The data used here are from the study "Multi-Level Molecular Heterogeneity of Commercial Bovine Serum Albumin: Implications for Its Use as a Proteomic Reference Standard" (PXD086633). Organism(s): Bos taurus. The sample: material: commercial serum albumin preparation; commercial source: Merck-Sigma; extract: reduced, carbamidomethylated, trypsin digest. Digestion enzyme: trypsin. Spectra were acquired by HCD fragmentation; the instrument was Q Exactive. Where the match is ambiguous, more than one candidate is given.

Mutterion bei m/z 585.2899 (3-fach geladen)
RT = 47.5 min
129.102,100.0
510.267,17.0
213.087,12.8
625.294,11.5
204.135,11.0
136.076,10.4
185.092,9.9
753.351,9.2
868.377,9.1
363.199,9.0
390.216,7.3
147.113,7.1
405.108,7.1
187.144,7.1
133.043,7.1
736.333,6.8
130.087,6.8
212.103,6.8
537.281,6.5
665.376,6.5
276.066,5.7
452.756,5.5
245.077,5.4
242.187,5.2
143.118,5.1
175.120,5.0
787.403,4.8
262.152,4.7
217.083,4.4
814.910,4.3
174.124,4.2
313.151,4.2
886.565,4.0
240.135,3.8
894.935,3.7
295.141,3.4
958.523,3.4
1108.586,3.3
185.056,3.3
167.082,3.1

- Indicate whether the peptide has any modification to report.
  No, none.

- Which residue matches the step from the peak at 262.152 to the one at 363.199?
  It works out to 101.047, which fits threonine (T) (residue mass 101.048).

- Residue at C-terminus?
  Arginine, R.

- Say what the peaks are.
  175.120  y1 +R
262.152  y2 +S
363.199  y3 +T
510.267  y4 +F
625.294  y5 +D
313.151  y5^2
753.351  y6 +Q
868.377  y7 +D
787.403  b7
736.333  y6-17

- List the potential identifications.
  - MKGLIDEVDQDFTSR, 0.99

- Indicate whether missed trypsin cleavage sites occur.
  It contains 1, located after K2.

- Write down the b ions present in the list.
  b7.

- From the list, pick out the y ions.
  y1, y2, y3, y4, y5, y6 and y7.

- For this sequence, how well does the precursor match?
  Calculated m/z: 585.2857; error: +7.2 ppm.